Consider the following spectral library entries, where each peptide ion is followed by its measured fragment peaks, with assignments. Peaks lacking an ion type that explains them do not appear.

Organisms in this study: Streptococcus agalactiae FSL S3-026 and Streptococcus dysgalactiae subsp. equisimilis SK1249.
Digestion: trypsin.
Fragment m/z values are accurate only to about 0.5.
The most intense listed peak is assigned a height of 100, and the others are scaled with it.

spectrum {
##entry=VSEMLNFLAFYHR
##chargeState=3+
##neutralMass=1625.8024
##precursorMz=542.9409
m/z (Th),Intensity,label
187.14,5,b2+
288.20,6,a3+
475.16,6,y3+
503.20,8,b9++
591.11,15,y9++
656.63,23,y10++
693.30,5,y5+
721.14,100,y11++
764.65,56,y12++
}
Chance of being right: 99%

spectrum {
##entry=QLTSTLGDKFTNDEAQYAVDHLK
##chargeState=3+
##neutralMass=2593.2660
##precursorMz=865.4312
m/z (Th),Intensity,label
478.34,20,y8-H2O++
512.41,25,y4+
587.50,25,y10++
611.35,23,y5+
682.42,33,y6+
826.33,20,y14++
845.45,61,y7+
889.91,25,y15++
976.21,74,y17++
1032.76,41,y18++
1090.68,33,b20-H2O++
1126.86,23,y20++
1177.36,100,y21++
}
Chance of being right: 99%

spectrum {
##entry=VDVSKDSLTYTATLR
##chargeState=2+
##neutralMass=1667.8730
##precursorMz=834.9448
m/z (Th),Intensity,label
389.26,4,y3+
401.22,6,b4+
460.41,7,y4+
529.33,6,b5+
561.37,15,y5+
562.42,5,y5+ 13C
626.31,5,b6-H2O+
635.03,13,y11++
644.37,14,b6+
645.41,4,b6+ 13C
678.58,30,y12++
719.23,15,y13-H2O++
724.46,17,y6+
725.46,8,y6+ 13C
728.13,100,y13++
731.48,4,b7+
844.47,5,b8+
938.61,8,y8+
939.69,4,y8+ 13C
945.67,6,b9+
1025.59,28,y9+
1026.60,14,y9+ 13C
1108.54,5,b10+
1140.60,43,y10+
1141.64,31,y10+ 13C
1268.82,5,y11+
1269.78,4,y11+ 13C
}
Chance of being right: 99%